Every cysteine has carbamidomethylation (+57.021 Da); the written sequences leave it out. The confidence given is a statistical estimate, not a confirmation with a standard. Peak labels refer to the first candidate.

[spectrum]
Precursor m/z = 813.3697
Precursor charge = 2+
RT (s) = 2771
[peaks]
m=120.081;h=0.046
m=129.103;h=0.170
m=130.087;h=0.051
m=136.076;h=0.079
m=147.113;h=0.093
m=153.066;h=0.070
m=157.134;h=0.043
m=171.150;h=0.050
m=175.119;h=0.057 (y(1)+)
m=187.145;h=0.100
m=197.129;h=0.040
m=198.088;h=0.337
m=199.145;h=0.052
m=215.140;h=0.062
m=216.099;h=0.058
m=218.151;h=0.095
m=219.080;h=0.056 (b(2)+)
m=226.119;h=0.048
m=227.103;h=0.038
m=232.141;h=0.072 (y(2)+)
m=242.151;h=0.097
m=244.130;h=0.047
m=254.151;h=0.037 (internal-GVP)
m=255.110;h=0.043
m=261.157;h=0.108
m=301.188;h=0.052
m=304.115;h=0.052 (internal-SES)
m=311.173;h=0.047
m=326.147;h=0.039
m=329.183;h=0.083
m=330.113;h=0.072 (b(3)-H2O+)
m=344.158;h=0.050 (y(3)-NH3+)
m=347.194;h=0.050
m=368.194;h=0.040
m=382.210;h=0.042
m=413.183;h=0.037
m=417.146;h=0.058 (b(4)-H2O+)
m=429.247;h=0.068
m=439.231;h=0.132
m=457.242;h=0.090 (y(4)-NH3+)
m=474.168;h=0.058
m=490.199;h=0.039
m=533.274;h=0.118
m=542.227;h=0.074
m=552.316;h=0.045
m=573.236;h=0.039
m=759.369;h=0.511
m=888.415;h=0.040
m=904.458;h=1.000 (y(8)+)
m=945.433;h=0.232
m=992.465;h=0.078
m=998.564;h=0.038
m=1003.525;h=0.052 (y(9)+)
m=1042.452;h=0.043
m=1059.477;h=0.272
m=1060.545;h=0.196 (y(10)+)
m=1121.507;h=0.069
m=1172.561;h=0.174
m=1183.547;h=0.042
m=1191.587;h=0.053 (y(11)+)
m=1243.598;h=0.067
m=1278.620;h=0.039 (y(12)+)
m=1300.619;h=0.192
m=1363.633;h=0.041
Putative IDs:
1. MSESMGVPTTMIEGR (0.99)
PTMs: none
Molecular formula: C65H112N18O24S3
Precursor error: -0.6 ppm
Intensity explained: 30%
Bond coverage: 8 of 14
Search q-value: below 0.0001
Precursor neutral mass: 1624.725 Da
Residues the ladder does not order: M1-S2, P8-E13

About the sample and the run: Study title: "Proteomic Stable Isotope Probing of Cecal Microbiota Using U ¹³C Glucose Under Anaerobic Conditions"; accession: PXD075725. Proteomic stable isotope probing was used to identify active members of mouse cecal microbiota that assimilate carbon from glucose. Cecal microbiota were incubated anaerobically in deoxygenated M9 medium with 100% U-13C glucose, and proteins were analysed by metaproteomics to measure 13C incorporation. Sample conditions: organism: mouse cecal microbiota; treatment: 100% U-13C glucose labelling; medium: deoxygenated M9 medium with 0.3 g/L sodium thioglycolate; setting: anaerobic incubation. Digestion: trypsin. Mass spectrometer Orbitrap Fusion Lumos, fragmentation HCD.